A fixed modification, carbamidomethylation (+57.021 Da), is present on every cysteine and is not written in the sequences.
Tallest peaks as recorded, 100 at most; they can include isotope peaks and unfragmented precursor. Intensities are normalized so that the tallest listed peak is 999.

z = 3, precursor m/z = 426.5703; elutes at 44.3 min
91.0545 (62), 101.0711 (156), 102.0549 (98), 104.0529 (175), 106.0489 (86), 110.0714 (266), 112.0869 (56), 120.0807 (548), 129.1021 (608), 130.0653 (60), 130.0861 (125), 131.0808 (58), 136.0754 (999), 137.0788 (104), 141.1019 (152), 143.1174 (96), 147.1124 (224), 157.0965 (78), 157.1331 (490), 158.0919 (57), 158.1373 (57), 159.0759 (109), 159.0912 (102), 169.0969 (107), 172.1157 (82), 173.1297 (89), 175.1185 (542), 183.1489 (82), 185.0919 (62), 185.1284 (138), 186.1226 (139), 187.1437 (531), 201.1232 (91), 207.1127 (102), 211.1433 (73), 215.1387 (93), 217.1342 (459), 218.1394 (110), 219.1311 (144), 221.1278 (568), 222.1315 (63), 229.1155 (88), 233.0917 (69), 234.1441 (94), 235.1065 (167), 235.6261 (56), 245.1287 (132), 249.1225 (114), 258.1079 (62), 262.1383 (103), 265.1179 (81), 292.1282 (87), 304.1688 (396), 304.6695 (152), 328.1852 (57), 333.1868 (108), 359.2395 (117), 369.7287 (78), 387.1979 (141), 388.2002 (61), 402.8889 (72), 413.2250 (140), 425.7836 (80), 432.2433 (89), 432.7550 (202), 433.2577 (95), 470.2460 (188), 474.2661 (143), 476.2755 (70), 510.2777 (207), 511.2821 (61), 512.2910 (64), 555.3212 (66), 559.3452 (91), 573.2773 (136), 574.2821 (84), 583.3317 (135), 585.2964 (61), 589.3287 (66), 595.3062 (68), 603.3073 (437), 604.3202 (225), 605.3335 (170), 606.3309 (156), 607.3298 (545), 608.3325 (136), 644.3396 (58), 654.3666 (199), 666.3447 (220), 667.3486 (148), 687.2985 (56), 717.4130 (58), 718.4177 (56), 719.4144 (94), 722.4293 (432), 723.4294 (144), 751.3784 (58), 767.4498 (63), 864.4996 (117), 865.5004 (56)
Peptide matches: {"APSASPLAIHASR": "high, 99%"}
Mods: none
Intensity explained: 16%
Peak identities: 110.07: immonium H; 112.09: immonium R-NH3; 141.10: a2; 158.09: y1-NH3; 169.10: b2; 175.12: y1; 235.63: y4++; 333.19: y3; 402.89: y12+++; 432.76: y8++; 433.26: y8++ isotope; 470.25: y4; 476.28: y9++; 583.33: y5; 654.37: y6; 767.45: y7; 864.50: y8; 865.50: y8 isotope

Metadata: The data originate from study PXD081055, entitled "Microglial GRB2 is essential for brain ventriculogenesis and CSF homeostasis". The sample was obtained from Mus musculus. Recorded for this sample: material: whole brain; genotype: microglia-specific Grb2 knockout (Cx3cr1-Cre Grb2 fl/fl); health: hydrocephalus. Digestion protease: trypsin. Which instrument and fragmentation? Q Exactive Plus and HCD.